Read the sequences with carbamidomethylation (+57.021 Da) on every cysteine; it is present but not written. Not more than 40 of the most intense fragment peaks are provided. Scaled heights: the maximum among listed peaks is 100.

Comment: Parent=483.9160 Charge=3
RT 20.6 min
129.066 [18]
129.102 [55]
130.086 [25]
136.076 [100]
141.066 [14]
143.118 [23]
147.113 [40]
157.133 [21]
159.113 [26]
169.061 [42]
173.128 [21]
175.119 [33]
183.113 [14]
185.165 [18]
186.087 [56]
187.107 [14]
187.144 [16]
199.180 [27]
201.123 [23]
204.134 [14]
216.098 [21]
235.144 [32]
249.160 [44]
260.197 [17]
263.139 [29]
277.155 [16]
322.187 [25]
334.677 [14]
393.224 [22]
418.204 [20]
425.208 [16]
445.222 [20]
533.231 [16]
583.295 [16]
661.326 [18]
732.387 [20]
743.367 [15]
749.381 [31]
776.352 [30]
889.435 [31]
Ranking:
#1 GQVYILN[+0.9840]KDEGGR: very strong, 99%
Elemental formula: C62H100N18O22; Calculated mass: 1448.7260 Da; Intensity explained: 36%
Peak labels:
129.066 [18] [n/a]
129.102 [55] [n/a]
130.086 [25] [n/a]
136.076 [100] [imm. Y]
141.066 [14] [n/a]
143.118 [23] [n/a]
147.113 [40] [n/a]
157.133 [21] [n/a]
159.113 [26] [n/a]
169.061 [42] [b2-17]
173.128 [21] [n/a]
175.119 [33] [y1]
183.113 [14] [n/a]
185.165 [18] [n/a]
186.087 [56] [b2]
187.107 [14] [n/a]
187.144 [16] [n/a]
199.180 [27] [n/a]
201.123 [23] [n/a]
204.134 [14] [n/a]
216.098 [21] [n/a]
235.144 [32] [n/a]
249.160 [44] [n/a]
260.197 [17] [n/a]
263.139 [29] [n/a]
277.155 [16] [n/a]
322.187 [25] [n/a]
334.677 [14] [n/a]
393.224 [22] [n/a]
418.204 [20] [y4]
425.208 [16] [n/a]
445.222 [20] [y8^2+]
533.231 [16] [y5]
583.295 [16] [y10^2+]
661.326 [18] [y6]
732.387 [20] [n/a]
743.367 [15] [n/a]
749.381 [31] [n/a]
776.352 [30] [y7]
889.435 [31] [y8]

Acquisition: Enzyme used for proteolysis: trypsin. Setup: Orbitrap Fusion, HCD.